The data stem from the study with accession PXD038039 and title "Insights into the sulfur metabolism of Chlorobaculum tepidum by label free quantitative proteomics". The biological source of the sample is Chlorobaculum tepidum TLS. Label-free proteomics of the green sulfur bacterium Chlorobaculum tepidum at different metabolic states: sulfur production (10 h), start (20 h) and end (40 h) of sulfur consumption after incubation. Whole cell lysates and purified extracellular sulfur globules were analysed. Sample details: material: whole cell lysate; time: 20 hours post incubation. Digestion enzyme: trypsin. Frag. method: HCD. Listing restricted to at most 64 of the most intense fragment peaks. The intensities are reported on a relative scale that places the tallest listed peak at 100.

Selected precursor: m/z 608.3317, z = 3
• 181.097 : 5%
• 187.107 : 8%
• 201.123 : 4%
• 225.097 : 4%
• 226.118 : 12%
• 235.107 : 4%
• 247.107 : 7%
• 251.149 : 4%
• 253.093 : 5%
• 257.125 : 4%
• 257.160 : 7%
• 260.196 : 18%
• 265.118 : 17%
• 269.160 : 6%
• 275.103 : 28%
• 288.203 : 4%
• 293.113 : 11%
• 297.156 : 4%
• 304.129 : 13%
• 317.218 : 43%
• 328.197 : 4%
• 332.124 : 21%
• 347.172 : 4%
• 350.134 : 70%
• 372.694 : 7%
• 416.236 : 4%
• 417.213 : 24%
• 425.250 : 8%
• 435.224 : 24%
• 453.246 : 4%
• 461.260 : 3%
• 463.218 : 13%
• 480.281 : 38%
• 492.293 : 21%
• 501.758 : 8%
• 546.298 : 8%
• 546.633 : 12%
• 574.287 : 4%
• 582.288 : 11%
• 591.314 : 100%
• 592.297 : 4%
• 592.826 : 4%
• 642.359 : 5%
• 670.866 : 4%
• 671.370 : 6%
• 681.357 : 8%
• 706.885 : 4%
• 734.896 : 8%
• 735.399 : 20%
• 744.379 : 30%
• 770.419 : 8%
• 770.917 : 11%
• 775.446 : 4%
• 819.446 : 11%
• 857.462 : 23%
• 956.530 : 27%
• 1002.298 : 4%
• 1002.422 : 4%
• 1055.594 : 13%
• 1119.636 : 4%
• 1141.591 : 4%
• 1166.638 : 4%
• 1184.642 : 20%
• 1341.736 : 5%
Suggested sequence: SVPAGAGVEVVLHDGFLR
Confidence in the match: near certain, 99%
Modified residues: none; Theoretical neutral mass: 1821.9737 Da; Mass error: -0.3 ppm; Cleavages seen: 12 of 17; Source protein: tRNA(Ile)-lysidine synthase (tilS, Q8KC15); Protein positions: 303-320; Protein's organism: Chlorobaculum tepidum; Neutral mass: 1821.973 Da; Order not fixed by the main ion series: S1-V2, G5-A6, H13-D14, G15-F16, L17-R18
Ions assigned: y2 at 288.203, y4 at 492.293, y6 at 744.379, y6(2+) at 372.694, y7 at 857.462, y8 at 956.530, y9 at 1055.594, y10 at 1184.642, y10(2+) at 592.826, y11(2+) at 642.359, y12(2+) at 670.866, y14(2+) at 734.896, y15(2+) at 770.419, y16(3+) at 546.298, b2 at 187.107, y10-18 at 1166.638, PAG internal at 226.118, AGAG internal at 257.125, PAGA internal at 297.156, PAGAGV internal at 453.246, y16(3+) isotope at 546.633, y12(2+) isotope at 671.370, y15(2+) isotope at 770.917